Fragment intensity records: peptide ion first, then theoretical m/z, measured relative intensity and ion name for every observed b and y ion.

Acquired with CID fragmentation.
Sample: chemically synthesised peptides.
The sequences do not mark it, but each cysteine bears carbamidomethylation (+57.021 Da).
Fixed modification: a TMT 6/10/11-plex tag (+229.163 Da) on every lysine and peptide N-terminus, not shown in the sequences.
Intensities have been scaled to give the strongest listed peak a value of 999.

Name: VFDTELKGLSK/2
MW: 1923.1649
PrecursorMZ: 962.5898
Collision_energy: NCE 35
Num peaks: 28
329.239 110 b1
376.276 170 y1
463.308 200 y2
476.307 90 b2
495.839 30 y5^2+
552.381 90 y6^2+
576.392 70 y3
591.334 699 b3
616.903 30 y7^2+
633.413 350 y4
646.387 60 b7^2+
667.426 999 y8^2+
674.897 20 b8^2+
692.382 40 b4
731.440 100 b9^2+
774.956 90 b10^2+
798.474 230 y10^2+
821.424 210 b5
934.508 130 b6
990.671 140 y5
1103.755 210 y6
1232.798 40 y7
1291.766 200 b7
1333.846 360 y8
1448.872 40 y9
1461.872 50 b9
1548.904 20 b10
1595.941 60 y10

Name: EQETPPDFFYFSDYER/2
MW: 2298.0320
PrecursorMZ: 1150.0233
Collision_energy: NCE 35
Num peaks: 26
359.213 90 b1
467.225 230 y3
487.271 150 b2
582.252 20 y4
616.314 579 b3
669.284 40 y5
717.362 689 b4
814.414 20 b5
816.352 70 y6
911.467 20 b6
979.416 90 y7
1026.494 929 b7
1126.484 70 y8
1173.562 80 b8
1273.552 999 y9
1320.631 100 b9
1388.579 70 y10
1483.694 80 b10
1485.632 130 y11
1582.685 899 y12
1630.763 50 b11
1683.733 210 y13
1717.795 10 b12
1812.775 40 y14
1832.822 150 b13
1940.834 20 y15

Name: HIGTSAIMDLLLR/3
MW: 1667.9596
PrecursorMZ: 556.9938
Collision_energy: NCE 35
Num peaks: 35
175.119 60 y1
240.660 20 b2^2+
269.171 40 b3^2+
288.203 230 y2
315.203 40 y5^2+
319.695 90 b4^2+
363.211 140 b5^2+
367.229 120 b1
380.723 230 y6^2+
398.729 879 b6^2+
401.287 190 y3
437.265 180 y7^2+
455.271 979 b7^2+
472.784 40 y8^2+
480.313 80 b2
514.371 290 y4
516.299 50 y9^2+
520.792 290 b8^2+
537.335 250 b3
566.823 20 y10^2+
578.305 380 b9^2+
595.334 10 y11^2+
629.398 669 y5
634.847 250 b10^2+
638.382 80 b4
651.876 80 y12^2+
691.389 500 b11^2+
725.414 40 b5
747.931 160 b12^2+
760.439 999 y6
796.451 170 b6
873.523 370 y7
909.536 80 b7
944.560 100 y8
1031.592 30 y9

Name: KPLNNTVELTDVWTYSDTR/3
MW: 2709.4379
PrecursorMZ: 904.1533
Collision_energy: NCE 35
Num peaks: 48
276.167 130 y2
294.218 20 b1^2+
342.744 70 b2^2+
391.194 20 y3
456.308 80 b4^2+
464.712 10 y7^2+
478.226 50 y4
513.329 130 b5^2+
514.246 40 y8^2+
563.853 450 b6^2+
571.759 40 y9^2+
587.428 250 b1
613.387 519 b7^2+
641.289 100 y5
677.908 869 b8^2+
678.825 190 y11^2+
684.481 30 b2
734.450 410 b9^2+
742.337 170 y6
743.346 70 y12^2+
784.974 230 b10^2+
797.565 50 b3
842.488 999 b11^2+
843.404 390 y14^2+
892.022 360 b12^2+
911.608 40 b4
928.416 430 y7
985.062 140 b13^2+
1013.989 20 y17^2+
1025.651 20 b5
1027.484 350 y8
1035.585 60 b14^2+
1062.516 10 y18^2+
1117.117 10 b15^2+
1126.698 20 b6
1142.511 220 y9
1160.633 40 b16^2+
1218.147 340 b17^2+
1225.767 70 b7
1243.559 250 y10
1268.670 30 b18^2+
1354.809 30 b8
1356.643 140 y11
1467.894 30 b9
1485.686 120 y12
1568.941 10 b10
1584.754 20 y13
1685.802 20 y14

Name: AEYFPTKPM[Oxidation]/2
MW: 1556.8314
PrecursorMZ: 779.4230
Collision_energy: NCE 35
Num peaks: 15
263.106 20 y2
301.207 60 b1
430.250 170 b2
593.313 180 b3
620.364 20 y3
648.374 999 b7^2+
696.900 40 b8^2+
721.412 20 y4
740.382 340 b4
818.464 220 y5
938.482 40 b6
965.533 70 y6
1128.596 80 y7
1257.639 30 y8
1295.740 60 b7

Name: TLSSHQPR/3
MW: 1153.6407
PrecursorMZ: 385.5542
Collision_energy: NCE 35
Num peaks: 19
136.589 19 y2^2+
175.119 845 y1
200.619 77 y3^2+
269.148 480 y4^2+
272.172 768 y2
312.664 327 y5^2+
331.218 288 b1
356.180 384 y6^2+
378.216 403 b5^2+
400.230 999 y3
412.722 250 y7^2+
442.245 692 b6^2+
444.302 519 b2
490.772 903 b7^2+
531.334 230 b3
537.289 173 y4
618.366 500 b4
624.321 58 y5
755.425 58 b5

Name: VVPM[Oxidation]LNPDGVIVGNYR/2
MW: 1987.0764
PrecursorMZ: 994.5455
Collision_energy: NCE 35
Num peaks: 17
329.239 240 b1
428.307 519 b2
509.247 80 y4
608.315 80 y5
721.399 120 y6
780.896 40 y14^2+
785.479 40 b5
830.430 40 y15^2+
877.489 999 y8
899.522 160 b6
1089.569 360 y10
1111.602 360 b8
1203.612 200 y11
1316.696 80 y12
1479.844 80 b12
1560.784 480 y14
1659.852 80 y15

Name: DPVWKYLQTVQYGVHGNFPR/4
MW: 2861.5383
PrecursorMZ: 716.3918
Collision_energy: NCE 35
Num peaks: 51
243.126 36 y6^3+
272.172 54 y2
276.149 36 y7^3+
345.197 272 b1
349.510 36 y9^3+
364.185 418 y6^2+
413.720 91 y7^2+
419.240 91 y3
425.219 36 y11^3+
442.250 145 b2
458.902 36 y12^3+
501.588 36 y13^3+
523.762 291 y9^2+
533.283 145 y4
539.283 145 y14^3+
541.318 145 b3
542.831 545 b5^2+
587.791 91 y10^2+
590.305 854 y5
593.637 109 y15^3+
624.363 545 b6^2+
637.325 236 y11^2+
680.905 745 b7^2+
687.849 327 y12^2+
727.363 726 y6
744.934 563 b8^2+
751.879 109 y13^2+
758.421 436 b15^3+
774.750 145 y17^3+
777.428 200 b16^3+
795.458 690 b9^2+
807.772 91 y18^3+
808.421 91 y14^2+
815.442 272 b17^3+
826.432 182 y7
840.123 563 y19^3+
844.992 381 b10^2+
864.465 272 b18^3+
883.453 563 y8
889.952 127 y15^2+
896.816 182 b19^3+
909.022 999 b11^2+
990.553 200 b12^2+
1019.064 708 b13^2+
1046.517 363 y9
1068.581 472 y16^2+
1084.656 18 b5
1161.621 18 y17^2+
1174.575 200 y10
1273.644 54 y11
1374.691 18 y12

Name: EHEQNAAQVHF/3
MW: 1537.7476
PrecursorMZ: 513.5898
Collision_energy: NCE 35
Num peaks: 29
166.086 86 y1
248.639 114 b2^2+
265.640 43 y4^2+
301.158 43 y5^2+
303.145 185 y2
313.161 157 b3^2+
336.677 14 y6^2+
359.213 86 b1
377.190 371 b4^2+
393.698 71 y7^2+
402.214 143 y3
434.212 457 b5^2+
457.728 100 y8^2+
469.730 756 b6^2+
496.272 999 b2
505.249 385 b7^2+
522.249 14 y9^2+
530.272 57 y4
569.278 628 b8^2+
590.778 43 y10^2+
601.309 342 y5
618.812 243 b9^2+
625.314 157 b3
672.346 171 y6
687.342 171 b10^2+
753.373 43 b4
786.389 228 y7
867.416 29 b5
914.448 29 y8